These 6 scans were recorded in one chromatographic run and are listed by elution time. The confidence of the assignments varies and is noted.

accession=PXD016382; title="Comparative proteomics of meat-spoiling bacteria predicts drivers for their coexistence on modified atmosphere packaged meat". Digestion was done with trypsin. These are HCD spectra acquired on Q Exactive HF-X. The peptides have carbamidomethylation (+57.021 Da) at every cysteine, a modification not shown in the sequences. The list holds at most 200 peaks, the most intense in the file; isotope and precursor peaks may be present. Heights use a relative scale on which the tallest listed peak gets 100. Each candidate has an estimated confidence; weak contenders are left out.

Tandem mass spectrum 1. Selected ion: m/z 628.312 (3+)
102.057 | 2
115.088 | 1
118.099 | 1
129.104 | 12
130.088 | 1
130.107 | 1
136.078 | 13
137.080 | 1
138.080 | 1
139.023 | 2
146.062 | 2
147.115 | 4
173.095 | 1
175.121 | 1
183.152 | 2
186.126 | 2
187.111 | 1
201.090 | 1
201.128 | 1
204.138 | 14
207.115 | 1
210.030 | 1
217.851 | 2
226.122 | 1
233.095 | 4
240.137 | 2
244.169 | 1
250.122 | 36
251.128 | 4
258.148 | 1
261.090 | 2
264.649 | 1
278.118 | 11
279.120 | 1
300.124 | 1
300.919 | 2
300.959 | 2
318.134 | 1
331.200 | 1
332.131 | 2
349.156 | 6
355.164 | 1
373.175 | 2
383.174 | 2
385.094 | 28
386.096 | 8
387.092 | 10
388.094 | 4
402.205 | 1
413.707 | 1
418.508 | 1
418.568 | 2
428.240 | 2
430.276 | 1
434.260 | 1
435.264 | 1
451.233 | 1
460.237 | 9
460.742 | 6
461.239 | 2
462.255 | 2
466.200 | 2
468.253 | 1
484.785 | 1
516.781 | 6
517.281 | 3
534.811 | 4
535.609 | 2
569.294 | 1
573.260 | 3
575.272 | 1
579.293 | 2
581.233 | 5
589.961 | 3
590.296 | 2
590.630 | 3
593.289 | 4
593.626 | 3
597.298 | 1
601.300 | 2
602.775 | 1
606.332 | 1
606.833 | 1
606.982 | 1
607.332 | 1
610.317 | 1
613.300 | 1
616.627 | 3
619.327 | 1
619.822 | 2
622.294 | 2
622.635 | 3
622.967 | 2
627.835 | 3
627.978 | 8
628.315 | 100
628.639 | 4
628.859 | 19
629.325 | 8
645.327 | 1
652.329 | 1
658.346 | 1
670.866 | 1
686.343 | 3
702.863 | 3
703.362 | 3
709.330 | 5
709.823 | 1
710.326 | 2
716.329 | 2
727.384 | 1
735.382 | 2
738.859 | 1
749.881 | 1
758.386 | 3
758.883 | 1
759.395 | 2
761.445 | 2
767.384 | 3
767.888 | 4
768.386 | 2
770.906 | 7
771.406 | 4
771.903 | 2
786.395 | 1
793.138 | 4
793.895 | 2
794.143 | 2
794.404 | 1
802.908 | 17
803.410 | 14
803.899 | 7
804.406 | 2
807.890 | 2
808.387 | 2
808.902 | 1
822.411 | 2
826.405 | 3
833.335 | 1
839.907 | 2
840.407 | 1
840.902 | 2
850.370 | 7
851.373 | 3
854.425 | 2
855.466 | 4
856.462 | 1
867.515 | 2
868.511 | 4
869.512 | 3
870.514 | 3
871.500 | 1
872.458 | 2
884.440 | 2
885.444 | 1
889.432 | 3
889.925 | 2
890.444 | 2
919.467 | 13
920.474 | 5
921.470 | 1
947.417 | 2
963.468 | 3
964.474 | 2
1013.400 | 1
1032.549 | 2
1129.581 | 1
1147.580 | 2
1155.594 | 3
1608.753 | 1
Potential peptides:
  NYAEEKDIPLKDM[Oxidation]DGK isolated at M+1 (secure)
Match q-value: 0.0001
Fragment assignments: y1 = 147.115; y2 = 204.138; y4 = 466.200; y5 = 581.233; y6 = 709.330; y6^2 = 355.164; y7 = 822.411; y8 = 919.467; y8^2 = 460.237; y9 = 1032.549; y9^2 = 516.781; y10 = 1147.580; y12^2 = 702.863; y13^2 = 767.384; y14^2 = 802.908; y14^3 = 535.609; y15^2 = 884.440; y15^3 = 589.961; b2 = 278.118; b3 = 349.156; b7 = 850.370; b8 = 963.468; b14^2 = 839.907; y1-18 = 129.104; y1-17 = 130.088; y2-18 = 186.126; y2-17 = 187.111; y4-64 = 402.205; y6-64 = 645.327; y8-64 = 855.466; y8-64^2 = 428.240; y8-18^2 = 451.233; y10-18 = 1129.581; y12-64^2 = 670.866; y13-18^2 = 758.386; y14-64^2 = 770.906; y14-18^2 = 793.895; b2-17 = 261.090; b3-17 = 332.131; b7-17 = 833.335; b10-18 = 1155.594; a2 = 250.122; precursor-17^3 = 622.294; precursor^3 = 627.978; internal-AE-28 = 173.095; internal-AE = 201.090; internal-EK-18 = 240.137; internal-EK = 258.148; internal-EKD = 373.175; Imm-E = 102.057; Imm-Y = 136.078; y1-18+i = 130.107; Imm-Y+i = 137.080; a2+i = 251.128; b2+i = 279.120; y8^2+i = 460.742; y9^2+i = 517.281; y15^3+i = 590.296; y15^3+2i = 590.630; precursor^3+i = 628.315; y12^2+i = 703.362; y13-18^2+i = 758.883; y13^2+i = 767.888; y13^2+2i = 768.386; y14-64^2+i = 771.406; y14-64^2+2i = 771.903; y14^2+i = 803.410; b14^2+i = 840.407; b14^2+2i = 840.902; b7+i = 851.373; y8-64+i = 856.462; y8+i = 920.474; y8+2i = 921.470; b8+i = 964.474

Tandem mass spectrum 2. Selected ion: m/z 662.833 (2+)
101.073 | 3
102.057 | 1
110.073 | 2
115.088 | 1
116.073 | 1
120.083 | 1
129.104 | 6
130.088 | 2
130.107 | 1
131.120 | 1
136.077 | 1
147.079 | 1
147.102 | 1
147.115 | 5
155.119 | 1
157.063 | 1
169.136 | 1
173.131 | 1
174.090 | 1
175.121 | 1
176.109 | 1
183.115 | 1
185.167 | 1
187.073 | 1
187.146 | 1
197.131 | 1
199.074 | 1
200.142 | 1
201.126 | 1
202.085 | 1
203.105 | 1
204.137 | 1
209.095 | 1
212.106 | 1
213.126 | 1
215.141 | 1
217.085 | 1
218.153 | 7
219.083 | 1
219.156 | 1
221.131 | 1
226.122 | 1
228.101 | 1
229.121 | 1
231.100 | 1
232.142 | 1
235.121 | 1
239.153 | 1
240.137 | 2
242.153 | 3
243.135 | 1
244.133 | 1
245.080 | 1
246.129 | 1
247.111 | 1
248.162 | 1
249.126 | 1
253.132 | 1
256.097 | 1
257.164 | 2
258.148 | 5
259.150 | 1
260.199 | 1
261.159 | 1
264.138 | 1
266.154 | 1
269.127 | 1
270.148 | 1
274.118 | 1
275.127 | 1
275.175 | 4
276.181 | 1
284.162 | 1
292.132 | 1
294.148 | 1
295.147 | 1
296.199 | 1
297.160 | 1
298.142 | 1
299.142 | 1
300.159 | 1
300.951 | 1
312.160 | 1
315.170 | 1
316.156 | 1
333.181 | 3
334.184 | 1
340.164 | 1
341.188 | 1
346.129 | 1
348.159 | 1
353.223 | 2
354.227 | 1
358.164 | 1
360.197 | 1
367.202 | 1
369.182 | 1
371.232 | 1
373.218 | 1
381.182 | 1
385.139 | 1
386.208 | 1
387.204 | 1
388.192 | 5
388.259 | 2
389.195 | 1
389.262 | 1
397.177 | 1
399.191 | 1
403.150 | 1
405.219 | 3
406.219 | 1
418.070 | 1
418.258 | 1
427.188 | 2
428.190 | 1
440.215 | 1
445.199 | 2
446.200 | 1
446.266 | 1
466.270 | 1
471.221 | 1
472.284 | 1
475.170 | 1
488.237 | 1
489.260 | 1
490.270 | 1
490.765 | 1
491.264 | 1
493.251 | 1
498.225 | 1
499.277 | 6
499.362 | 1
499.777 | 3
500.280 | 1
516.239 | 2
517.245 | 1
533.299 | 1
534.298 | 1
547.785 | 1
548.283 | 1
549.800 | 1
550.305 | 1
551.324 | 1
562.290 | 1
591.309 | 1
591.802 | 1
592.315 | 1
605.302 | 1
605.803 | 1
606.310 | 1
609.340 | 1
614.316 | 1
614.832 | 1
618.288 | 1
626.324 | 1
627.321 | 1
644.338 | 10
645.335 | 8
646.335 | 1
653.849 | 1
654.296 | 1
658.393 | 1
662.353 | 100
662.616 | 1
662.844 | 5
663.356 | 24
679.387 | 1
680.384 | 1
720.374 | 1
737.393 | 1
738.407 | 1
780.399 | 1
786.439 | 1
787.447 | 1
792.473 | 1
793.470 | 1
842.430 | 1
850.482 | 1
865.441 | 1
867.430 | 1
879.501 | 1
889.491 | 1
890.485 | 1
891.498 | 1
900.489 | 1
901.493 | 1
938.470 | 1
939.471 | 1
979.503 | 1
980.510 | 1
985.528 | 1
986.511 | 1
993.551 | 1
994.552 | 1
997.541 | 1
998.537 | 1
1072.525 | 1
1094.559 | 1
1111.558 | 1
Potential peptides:
  ETN[Deamidated]EILYWAGK (uncertain)
  KELSDAENYQK (outside chance)
Fragment assignments for the first candidate: y1 = 147.115; y2 = 204.137; y3 = 275.175; y7 = 850.482; y8^2 = 490.270; y9 = 1094.559; y9^2 = 547.785; b2 = 231.100; b3 = 346.129; b4 = 475.170; y1-18 = 129.104; y1-17 = 130.088; y3-18 = 257.164; y3-17 = 258.148; y6-17 = 720.374; a1 = 102.057; a2 = 203.105; Imm-Y = 136.077; y1-18+i = 130.107; y3-17+i = 259.150; y3+i = 276.181; y9^2+i = 548.283

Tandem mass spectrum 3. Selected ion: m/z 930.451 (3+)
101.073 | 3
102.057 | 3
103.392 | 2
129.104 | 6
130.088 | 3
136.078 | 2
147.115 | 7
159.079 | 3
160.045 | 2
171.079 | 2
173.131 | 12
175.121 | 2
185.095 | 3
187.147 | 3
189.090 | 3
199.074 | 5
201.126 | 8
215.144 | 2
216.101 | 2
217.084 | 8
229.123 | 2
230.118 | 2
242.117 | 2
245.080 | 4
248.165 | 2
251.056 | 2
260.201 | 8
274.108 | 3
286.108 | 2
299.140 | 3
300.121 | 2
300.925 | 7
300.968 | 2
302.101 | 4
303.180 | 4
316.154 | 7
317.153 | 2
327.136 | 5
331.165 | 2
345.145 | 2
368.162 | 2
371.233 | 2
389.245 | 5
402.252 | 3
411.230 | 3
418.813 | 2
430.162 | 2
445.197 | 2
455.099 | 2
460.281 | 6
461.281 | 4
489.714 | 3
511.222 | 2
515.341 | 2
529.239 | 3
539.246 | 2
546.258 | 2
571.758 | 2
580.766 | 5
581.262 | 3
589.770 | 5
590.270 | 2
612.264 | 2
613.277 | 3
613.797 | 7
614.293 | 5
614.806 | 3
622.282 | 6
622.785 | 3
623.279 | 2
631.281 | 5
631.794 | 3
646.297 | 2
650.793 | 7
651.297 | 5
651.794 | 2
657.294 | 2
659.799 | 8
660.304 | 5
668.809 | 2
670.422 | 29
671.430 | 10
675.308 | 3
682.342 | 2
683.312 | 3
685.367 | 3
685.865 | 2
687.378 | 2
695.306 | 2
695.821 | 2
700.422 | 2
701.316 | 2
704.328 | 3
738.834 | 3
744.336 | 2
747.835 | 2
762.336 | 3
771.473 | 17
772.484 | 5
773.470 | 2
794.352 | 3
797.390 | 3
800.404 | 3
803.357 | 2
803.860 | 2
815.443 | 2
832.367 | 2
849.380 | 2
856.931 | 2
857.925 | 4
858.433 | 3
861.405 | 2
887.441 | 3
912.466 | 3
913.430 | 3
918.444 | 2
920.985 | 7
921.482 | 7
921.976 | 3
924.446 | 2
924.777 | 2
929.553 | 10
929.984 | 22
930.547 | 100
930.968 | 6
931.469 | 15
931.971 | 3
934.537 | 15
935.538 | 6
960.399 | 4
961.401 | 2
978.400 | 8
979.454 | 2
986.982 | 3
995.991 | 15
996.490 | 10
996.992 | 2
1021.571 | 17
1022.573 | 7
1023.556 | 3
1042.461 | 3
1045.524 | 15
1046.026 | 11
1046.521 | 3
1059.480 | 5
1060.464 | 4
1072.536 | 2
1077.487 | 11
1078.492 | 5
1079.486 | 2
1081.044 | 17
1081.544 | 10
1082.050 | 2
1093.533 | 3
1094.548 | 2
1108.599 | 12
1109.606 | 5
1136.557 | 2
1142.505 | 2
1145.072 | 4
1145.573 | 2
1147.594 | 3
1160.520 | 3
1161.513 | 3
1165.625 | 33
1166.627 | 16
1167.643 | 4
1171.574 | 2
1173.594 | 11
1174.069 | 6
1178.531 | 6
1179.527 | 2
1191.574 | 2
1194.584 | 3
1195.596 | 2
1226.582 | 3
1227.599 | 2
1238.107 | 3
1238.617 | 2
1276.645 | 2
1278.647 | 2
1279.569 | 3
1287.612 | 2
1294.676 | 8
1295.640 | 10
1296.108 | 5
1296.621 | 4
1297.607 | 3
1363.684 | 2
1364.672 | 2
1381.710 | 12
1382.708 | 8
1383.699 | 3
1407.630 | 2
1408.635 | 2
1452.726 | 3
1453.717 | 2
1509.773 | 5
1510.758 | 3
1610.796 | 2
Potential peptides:
  ESSKNESSEVTTGASEGSSYTPLAELK isolated at M+1 (secure)
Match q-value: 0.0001
Fragment assignments: y1 = 147.115; y2 = 260.201; y3 = 389.245; y4 = 460.281; y6 = 670.422; y7 = 771.473; y8 = 934.537; y9 = 1021.571; y10 = 1108.599; y11 = 1165.625; y12 = 1294.676; y13 = 1381.710; y14 = 1452.726; y15 = 1509.773; y16 = 1610.796; b2 = 217.084; b5 = 546.258; b6 = 675.308; b7 = 762.336; b8 = 849.380; b9 = 978.400; b9^2 = 489.714; b10 = 1077.487; b10^2 = 539.246; b11 = 1178.531; b11^2 = 589.770; b12 = 1279.569; b13^2 = 668.809; b14 = 1407.630; b14^2 = 704.328; b15^2 = 747.835; y1-18 = 129.104; y1-17 = 130.088; y3-18 = 371.233; y11-18 = 1147.594; y12-18 = 1276.645; y13-18 = 1363.684; y13-18^2 = 682.342; y16-17^2 = 797.390; b2-18 = 199.074; b3-18 = 286.108; b5-17 = 529.239; b6-18 = 657.294; b7-18 = 744.336; b9-18 = 960.399; b10-18 = 1059.480; b10-17 = 1060.464; b11-18 = 1160.520; b11-18^2 = 580.766; b12-18^2 = 631.281; b13-18^2 = 659.799; b14-18^2 = 695.306; b14-17^2 = 695.821; b15-18^2 = 738.834; b16-18^2 = 803.357; b16-17^2 = 803.860; b17-17^2 = 832.367; a1 = 102.057; a2 = 189.090; precursor-17^3 = 924.446; internal-TG = 159.079; internal-VT-28 = 173.131; internal-VT = 201.126; internal-GAS = 216.101; internal-EV = 229.123; internal-TGA = 230.118; internal-SEG = 274.108; internal-SEV = 316.154; internal-TGAS = 317.153; internal-TTGA = 331.165; internal-GASE = 345.145; internal-PLAE = 411.230; Imm-Y = 136.078; y4+i = 461.281; b11-18^2+i = 581.262; b11^2+i = 590.270; b13-18^2+i = 660.304; y6+i = 671.430; precursor-17^3+i = 924.777; y8+i = 935.538; b9-18+i = 961.401; y9+i = 1022.573; b10+i = 1078.492; b10+2i = 1079.486; y10+i = 1109.606; b11-18+i = 1161.513; y11+i = 1166.627; b11+i = 1179.527; y13+i = 1382.708; b14+i = 1408.635; y14+i = 1453.717

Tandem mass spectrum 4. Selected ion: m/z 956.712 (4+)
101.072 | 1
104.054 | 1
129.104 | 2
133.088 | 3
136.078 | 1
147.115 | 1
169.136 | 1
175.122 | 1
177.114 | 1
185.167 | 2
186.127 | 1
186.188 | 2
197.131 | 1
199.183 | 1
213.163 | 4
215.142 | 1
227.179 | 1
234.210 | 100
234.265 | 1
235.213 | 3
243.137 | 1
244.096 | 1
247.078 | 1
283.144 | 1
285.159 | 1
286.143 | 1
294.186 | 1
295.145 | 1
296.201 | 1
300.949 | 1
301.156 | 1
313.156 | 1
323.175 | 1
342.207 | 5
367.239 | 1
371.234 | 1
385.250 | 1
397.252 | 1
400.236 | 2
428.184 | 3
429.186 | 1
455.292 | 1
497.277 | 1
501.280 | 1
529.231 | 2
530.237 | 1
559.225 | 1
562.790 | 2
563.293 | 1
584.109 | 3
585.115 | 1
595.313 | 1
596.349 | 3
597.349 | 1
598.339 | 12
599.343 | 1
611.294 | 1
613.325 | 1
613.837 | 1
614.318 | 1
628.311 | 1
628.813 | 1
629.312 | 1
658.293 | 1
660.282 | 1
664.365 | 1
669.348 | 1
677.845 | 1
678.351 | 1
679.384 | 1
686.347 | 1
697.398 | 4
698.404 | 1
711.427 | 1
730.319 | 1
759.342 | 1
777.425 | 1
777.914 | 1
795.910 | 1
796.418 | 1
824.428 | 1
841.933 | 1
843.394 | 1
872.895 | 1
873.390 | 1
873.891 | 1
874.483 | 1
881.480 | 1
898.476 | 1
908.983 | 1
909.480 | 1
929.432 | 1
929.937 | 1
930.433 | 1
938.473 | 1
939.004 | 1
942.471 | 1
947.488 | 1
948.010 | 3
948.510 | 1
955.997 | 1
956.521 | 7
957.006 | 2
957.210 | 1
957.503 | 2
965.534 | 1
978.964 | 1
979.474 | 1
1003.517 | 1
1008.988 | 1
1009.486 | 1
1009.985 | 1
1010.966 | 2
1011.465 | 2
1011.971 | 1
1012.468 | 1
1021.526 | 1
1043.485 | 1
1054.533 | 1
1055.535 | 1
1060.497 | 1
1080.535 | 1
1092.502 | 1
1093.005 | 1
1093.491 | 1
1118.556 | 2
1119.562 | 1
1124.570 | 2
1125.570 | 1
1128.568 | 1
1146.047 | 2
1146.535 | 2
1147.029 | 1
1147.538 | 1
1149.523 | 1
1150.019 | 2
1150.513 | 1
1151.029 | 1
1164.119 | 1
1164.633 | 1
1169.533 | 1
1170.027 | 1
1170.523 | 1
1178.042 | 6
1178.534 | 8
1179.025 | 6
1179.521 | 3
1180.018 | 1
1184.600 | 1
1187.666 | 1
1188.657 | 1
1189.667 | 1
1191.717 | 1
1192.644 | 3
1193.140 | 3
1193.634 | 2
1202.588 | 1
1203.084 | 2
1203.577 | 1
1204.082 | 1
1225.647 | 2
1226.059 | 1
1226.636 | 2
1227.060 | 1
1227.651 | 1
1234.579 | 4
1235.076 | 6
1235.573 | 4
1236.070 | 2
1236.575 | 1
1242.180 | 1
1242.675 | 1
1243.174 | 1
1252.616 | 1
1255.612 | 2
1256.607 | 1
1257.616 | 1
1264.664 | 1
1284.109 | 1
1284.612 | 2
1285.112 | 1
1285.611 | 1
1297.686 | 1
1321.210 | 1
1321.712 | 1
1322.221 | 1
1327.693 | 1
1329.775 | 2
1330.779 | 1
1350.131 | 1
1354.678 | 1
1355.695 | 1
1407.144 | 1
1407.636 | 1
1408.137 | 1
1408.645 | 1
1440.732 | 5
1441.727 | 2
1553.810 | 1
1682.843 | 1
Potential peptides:
  DGKPVVTPSQDMVLGNYYLTMEEEGREGEGM[Oxidation]VFK isolated at M+2 (uncertain)
  DGKPVVTPSQDMVLGNYYLTM[Oxidation]EEEGREGEGMVFK isolated at M+2 (outside chance)
Fragment assignments for the first candidate: y1 = 147.115; y2 = 294.186; y3^2 = 197.131; y15^2 = 872.895; y16^2 = 929.432; y17^2 = 1010.966; y18^2 = 1092.502; y19^2 = 1149.523; y20^2 = 1178.042; y21^2 = 1234.579; y22^2 = 1284.109; y24^2 = 1407.144; b3 = 301.156; b5 = 497.277; b6 = 596.349; b7 = 697.398; b9 = 881.480; b11 = 1124.570; b11^2 = 562.790; b12 = 1255.612; b12^2 = 628.311; b13 = 1354.678; b13^2 = 677.845; b23^2 = 1284.612; y1-18 = 129.104; y17-64^2 = 978.964; y18-64^2 = 1060.497; y21-17^2 = 1226.059; b3-18 = 283.144; b7-18 = 679.384; b8-17 = 777.425; Imm-Q = 101.072; Imm-M = 104.054; Imm-Y = 136.078; b11^2+i = 563.293; b6+i = 597.349; b12^2+i = 628.813; b12^2+2i = 629.312; b13^2+i = 678.351; b7+i = 698.404; y15^2+i = 873.390; y15^2+2i = 873.891; y16^2+i = 929.937; y16^2+2i = 930.433; y17-64^2+i = 979.474; y17^2+i = 1011.465; y17^2+2i = 1011.971; y17^2+3i = 1012.468; y18^2+i = 1093.005; b11+i = 1125.570; y19^2+i = 1150.019; y19^2+2i = 1150.513; y20^2+i = 1178.534; y20^2+2i = 1179.025; y20^2+3i = 1179.521; y21^2+i = 1235.076; y21^2+2i = 1235.573; y21^2+3i = 1236.070; b12+i = 1256.607; b12+2i = 1257.616; b23^2+i = 1285.112; b23^2+2i = 1285.611; y24^2+i = 1407.636; y24^2+2i = 1408.137; y24^2+3i = 1408.645

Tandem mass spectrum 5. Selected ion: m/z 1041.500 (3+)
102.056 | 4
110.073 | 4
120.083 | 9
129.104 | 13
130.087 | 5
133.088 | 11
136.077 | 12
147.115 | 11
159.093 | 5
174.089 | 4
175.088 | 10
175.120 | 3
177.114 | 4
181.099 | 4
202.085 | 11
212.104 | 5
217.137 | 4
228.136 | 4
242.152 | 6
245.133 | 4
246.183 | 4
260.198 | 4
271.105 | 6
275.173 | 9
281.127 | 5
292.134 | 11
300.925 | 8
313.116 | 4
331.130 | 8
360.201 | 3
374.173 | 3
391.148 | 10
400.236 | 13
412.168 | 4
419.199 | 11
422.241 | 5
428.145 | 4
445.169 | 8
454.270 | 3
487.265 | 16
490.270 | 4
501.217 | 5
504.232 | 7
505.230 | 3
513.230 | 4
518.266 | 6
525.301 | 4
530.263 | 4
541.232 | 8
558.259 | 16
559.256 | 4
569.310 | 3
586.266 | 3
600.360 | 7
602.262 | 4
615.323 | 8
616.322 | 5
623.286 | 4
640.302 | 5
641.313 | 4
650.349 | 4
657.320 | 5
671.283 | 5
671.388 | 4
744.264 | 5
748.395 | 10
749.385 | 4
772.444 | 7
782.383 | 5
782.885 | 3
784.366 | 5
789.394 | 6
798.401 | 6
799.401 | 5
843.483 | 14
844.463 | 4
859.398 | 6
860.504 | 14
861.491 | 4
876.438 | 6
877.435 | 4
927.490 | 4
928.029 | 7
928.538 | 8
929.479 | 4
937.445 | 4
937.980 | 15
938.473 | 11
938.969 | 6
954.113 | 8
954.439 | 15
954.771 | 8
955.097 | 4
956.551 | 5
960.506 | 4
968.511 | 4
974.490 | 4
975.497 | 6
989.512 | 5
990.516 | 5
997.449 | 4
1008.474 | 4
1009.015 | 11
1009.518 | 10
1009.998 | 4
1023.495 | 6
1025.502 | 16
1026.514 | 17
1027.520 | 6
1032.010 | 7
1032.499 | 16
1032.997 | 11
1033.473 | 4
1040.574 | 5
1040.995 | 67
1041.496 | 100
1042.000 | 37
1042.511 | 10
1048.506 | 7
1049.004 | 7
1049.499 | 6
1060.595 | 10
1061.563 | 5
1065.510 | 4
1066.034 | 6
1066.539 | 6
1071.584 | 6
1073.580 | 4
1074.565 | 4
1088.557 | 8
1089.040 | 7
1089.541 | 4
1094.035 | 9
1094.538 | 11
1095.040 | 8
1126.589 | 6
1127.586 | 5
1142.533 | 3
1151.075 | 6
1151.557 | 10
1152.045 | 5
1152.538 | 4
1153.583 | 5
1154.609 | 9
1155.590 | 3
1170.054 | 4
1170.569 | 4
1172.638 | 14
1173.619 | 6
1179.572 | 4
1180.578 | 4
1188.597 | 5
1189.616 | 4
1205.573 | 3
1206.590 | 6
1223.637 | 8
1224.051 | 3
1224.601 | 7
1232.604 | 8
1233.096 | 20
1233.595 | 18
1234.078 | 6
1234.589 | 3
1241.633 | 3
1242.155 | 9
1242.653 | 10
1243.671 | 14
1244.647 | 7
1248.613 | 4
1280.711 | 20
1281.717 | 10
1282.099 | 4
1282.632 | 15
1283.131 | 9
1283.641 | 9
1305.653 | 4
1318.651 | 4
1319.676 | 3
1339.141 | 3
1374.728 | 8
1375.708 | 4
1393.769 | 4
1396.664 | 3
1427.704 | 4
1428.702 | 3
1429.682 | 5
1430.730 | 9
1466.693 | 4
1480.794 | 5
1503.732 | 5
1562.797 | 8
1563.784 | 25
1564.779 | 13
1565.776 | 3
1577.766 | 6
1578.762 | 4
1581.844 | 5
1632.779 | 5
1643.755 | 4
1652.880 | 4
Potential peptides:
  NSENLVYN[Deamidated]GPFELTDWDGTGLSWSYKK isolated at M+1 (probable)
Fragment assignments: y1 = 147.115; y4 = 525.301; y6 = 798.401; y10 = 1126.589; y11 = 1241.633; y12 = 1427.704; y18^2 = 1065.510; y19^2 = 1094.035; y20^2 = 1151.557; y21^2 = 1233.096; y22^2 = 1282.632; y23^2 = 1339.141; b2 = 202.085; b3 = 331.130; b4 = 445.169; b5 = 558.259; b6 = 657.320; y1-18 = 129.104; y1-17 = 130.087; y11-18 = 1223.637; y11-17 = 1224.601; y17-17^2 = 1008.474; y20-18^2 = 1142.533; b3-18 = 313.116; b4-17 = 428.145; b5-17 = 541.232; b6-17 = 640.302; a2 = 174.089; a5 = 530.263; Imm-E = 102.056; Imm-F = 120.083; Imm-Y = 136.077; Imm-W = 159.093; y6+i = 799.401; y19^2+i = 1094.538; y19^2+2i = 1095.040; y10+i = 1127.586; y21^2+i = 1233.595; y22^2+i = 1283.131; y22^2+2i = 1283.641; y12+i = 1428.702

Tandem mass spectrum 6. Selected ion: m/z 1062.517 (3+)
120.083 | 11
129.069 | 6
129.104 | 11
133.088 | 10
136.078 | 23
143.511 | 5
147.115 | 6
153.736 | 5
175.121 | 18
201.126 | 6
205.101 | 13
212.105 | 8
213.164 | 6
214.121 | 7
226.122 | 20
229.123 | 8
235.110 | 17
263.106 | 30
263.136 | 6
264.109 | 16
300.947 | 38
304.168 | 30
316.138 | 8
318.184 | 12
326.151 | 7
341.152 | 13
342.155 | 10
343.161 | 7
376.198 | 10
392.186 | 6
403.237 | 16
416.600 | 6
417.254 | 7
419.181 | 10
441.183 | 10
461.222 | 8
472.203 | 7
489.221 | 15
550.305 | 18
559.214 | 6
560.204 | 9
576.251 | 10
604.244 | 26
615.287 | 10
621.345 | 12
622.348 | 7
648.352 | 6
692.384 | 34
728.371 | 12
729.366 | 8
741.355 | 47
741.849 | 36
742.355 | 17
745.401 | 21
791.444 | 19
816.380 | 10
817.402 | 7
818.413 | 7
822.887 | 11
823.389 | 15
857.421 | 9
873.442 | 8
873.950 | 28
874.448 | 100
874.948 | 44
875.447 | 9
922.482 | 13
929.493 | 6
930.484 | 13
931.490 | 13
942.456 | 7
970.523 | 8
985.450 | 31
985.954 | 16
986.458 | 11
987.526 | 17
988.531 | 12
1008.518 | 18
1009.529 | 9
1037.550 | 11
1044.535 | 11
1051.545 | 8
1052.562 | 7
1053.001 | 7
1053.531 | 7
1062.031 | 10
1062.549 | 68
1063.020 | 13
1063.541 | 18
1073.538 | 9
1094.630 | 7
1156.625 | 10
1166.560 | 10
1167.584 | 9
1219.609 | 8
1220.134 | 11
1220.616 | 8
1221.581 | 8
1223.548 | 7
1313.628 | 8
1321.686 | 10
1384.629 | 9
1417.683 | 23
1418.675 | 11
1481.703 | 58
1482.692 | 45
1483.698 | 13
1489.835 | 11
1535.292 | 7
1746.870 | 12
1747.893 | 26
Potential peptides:
  GFVVDNIEIIDPNNYPAM[Oxidation]DEMVAAFVER isolated at M+1 (probable)
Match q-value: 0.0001
Fragment assignments: y1 = 175.121; y4 = 550.305; y5 = 621.345; y6 = 692.384; y7 = 791.444; y8 = 922.482; y9 = 1051.545; y10 = 1166.560; y12 = 1384.629; y13 = 1481.703; y13^2 = 741.355; y14^2 = 822.887; y17^2 = 985.450; b2 = 205.101; b3 = 304.168; b4 = 403.237; b7 = 745.401; b8 = 874.448; b9 = 987.526; b6-17 = 615.287; b7-17 = 728.371; b8-17 = 857.421; internal-PAM[Oxidation] = 316.138; internal-AFV = 318.184; internal-PNN = 326.151; internal-PAM[Oxidation]DE = 560.204; Imm-F = 120.083; Imm-Y = 136.078; y5+i = 622.348; y14^2+i = 823.389; b8+i = 875.447; y17^2+i = 985.954; y17^2+2i = 986.458; b9+i = 988.531